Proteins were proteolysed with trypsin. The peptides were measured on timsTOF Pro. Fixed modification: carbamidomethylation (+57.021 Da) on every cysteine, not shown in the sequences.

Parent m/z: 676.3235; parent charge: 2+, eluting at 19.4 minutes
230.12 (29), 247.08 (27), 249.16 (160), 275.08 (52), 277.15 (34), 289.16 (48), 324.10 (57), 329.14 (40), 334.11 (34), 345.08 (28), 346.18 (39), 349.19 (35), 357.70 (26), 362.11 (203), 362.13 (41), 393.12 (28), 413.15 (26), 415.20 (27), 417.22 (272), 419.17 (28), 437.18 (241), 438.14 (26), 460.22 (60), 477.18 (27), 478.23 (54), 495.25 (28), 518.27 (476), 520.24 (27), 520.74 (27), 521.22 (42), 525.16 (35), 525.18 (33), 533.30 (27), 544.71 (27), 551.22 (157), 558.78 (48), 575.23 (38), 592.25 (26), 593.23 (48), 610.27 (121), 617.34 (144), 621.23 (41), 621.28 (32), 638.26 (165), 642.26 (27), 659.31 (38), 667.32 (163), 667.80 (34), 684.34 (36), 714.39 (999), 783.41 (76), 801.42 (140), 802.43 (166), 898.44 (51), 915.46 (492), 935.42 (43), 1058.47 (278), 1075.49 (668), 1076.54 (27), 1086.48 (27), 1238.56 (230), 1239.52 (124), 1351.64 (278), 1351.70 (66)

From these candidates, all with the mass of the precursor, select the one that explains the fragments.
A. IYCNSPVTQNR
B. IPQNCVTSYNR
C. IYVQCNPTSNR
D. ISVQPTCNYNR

Result: A, IYCNSPVTQNR.

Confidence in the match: firm, 99%
Peak identities: {"247.08": "internal CN-CO", "249.16": "a2", "275.08": "internal CN", "289.16": "y2", "324.10": "internal YC", "349.19": "y6-NH3 2+", "357.70": "y6 2+", "362.11": "internal CNS", "417.22": "y3", "419.17": "b3-H2O", "437.18": "b3", "438.14": "internal YCN", "518.27": "y4", "551.22": "b4", "610.27": "a5", "617.34": "y5", "621.23": "b5-NH3", "638.26": "b5", "667.32": "prec-H2O 2+", "667.80": "prec-NH3 2+", "714.39": "y6", "783.41": "y7-H2O", "801.42": "y7", "898.44": "y8-NH3", "915.46": "y8", "935.42": "b8", "1058.47": "y9-NH3", "1075.49": "y9", "1238.56": "y10", "1351.64": "prec"}